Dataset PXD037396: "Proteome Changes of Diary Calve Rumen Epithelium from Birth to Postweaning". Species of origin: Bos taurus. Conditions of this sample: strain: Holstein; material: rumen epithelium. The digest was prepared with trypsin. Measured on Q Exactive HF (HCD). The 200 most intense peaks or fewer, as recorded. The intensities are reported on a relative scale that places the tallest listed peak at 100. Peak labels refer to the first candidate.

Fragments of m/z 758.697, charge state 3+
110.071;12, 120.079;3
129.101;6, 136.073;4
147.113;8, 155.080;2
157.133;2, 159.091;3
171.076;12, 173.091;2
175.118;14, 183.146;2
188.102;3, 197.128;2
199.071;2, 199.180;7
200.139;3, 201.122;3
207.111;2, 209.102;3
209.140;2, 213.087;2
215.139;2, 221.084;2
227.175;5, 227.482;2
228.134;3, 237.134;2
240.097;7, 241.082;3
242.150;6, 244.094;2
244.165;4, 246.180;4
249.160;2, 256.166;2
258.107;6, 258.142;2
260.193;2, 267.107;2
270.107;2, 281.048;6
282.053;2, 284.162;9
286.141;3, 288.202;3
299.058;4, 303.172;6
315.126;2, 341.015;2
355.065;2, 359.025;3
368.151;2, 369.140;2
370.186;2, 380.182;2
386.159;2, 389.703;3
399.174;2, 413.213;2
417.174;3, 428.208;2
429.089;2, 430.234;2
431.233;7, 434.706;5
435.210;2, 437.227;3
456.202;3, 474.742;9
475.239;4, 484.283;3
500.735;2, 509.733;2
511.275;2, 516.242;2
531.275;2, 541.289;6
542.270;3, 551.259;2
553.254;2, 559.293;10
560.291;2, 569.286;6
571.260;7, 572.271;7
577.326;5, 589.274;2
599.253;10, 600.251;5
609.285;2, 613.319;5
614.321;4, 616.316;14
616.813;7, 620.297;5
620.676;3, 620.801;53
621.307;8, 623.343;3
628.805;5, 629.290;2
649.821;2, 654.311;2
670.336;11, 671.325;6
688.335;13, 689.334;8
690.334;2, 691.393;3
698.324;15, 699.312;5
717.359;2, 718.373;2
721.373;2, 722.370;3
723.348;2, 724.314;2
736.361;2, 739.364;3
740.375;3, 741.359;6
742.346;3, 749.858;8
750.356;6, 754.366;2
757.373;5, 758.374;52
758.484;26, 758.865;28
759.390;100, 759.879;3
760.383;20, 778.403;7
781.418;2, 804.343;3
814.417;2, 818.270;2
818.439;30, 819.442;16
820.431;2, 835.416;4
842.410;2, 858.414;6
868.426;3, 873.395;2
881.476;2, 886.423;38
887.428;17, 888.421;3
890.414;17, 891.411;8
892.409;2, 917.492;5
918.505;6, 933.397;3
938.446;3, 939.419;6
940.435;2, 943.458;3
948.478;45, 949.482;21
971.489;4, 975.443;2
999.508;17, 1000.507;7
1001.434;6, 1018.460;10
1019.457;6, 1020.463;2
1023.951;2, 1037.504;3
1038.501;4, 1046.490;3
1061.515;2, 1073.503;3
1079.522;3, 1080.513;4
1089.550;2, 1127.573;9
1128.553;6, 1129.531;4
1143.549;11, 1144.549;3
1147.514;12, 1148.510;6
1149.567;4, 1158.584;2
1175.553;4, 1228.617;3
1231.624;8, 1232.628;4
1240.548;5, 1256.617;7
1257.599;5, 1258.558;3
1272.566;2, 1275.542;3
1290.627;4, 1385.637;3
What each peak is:
- 175.12: y1
- 303.17: y2
- 431.23: y3
- 559.29: y4
- 688.34: y5
- 380.18: y6^2+
- 890.41: y7
- 1018.46: y8
- 509.73: y8^2+
- 1147.51: y9
- 484.28: b4
- 613.32: b5
- 886.42: b8
- 999.51: b9
- 1127.57: b10
- 1256.62: b11
- 628.81: b11^2+
- 858.41: b15^2+
- 542.27: y4-NH3
- 670.34: y5-H2O
- 741.36: y6-H2O
- 742.35: y6-NH3
- 873.40: y7-NH3
- 1001.43: y8-NH3
- 500.74: y8-H2O^2+
- 1258.56: y10-NH3
- 629.29: y10-H2O^2+
- 739.36: b7-H2O
- 370.19: b7-H2O^2+
- 868.43: b8-H2O
- 434.71: b8-H2O^2+
- 620.30: b11-NH3^2+
- 749.86: b13-NH3^2+
- 1228.62: a11
- 286.14: int(VEG)
- 435.21: b8-H2O^2+ iso1
- 560.29: y4 iso1
- 614.32: b5 iso1
- 689.33: y5 iso1
- 690.33: y5 iso2
- 750.36: b13-NH3^2+ iso1
- 887.43: b8 iso1
- 891.41: y7 iso1
- 892.41: y7 iso2
- 1000.51: b9 iso1
- 1019.46: y8 iso1
- 1020.46: y8 iso2
- 1148.51: y9 iso1
Assignment: RLDVEGSELQEQMAEQQQR, probability 99%
Modifications: none | Formula: C91H152N30O36S | Explained intensity: 26% | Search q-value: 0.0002 | Organism: Bos taurus